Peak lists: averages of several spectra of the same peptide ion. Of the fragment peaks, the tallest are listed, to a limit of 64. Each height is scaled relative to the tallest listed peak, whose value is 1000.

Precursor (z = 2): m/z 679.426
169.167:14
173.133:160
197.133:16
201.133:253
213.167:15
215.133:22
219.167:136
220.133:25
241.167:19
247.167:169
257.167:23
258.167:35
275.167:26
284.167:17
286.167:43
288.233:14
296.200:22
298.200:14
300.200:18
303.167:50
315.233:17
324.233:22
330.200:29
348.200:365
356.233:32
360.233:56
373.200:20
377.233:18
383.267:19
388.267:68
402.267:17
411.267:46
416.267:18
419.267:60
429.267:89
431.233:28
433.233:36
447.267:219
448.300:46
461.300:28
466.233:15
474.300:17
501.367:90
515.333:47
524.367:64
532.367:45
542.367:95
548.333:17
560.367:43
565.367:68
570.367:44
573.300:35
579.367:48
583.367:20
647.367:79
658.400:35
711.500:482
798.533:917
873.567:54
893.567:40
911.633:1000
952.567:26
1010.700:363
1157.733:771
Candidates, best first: {"TVFVLSPILLQK": "99%"}
PTMs: none; Share of listed intensity explained: 79%; Bond coverage: 8 of 11
Fragment annotation: y2 +QK (275.167) | y3 +L (388.267) | y4 +L (501.367) | y6 +PI (711.500) | y6^2 (356.233) | y7 +S (798.533) | y8 +L (911.633) | y9 +V (1010.700) | y10 +F (1157.733) | y10^2 (579.367) | b2 +TV (201.133) | b3 +F (348.200) | b4 +V (447.267) | b5 +L (560.367) | b6 +S (647.367) | y2-H2O (257.167) | y8-H2O (893.567) | y10-H2O^2 (570.367) | b4-H2O (429.267) | b9-H2O (952.567) | a2 (173.133) | a4 (419.267) | int VL (213.167) | int VLS (300.200) | int PIL (324.233) | int FVL (360.233) | int LSPI (411.267)

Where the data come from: The biological material was derived from Rattus norvegicus. Fragmentation mode: CID.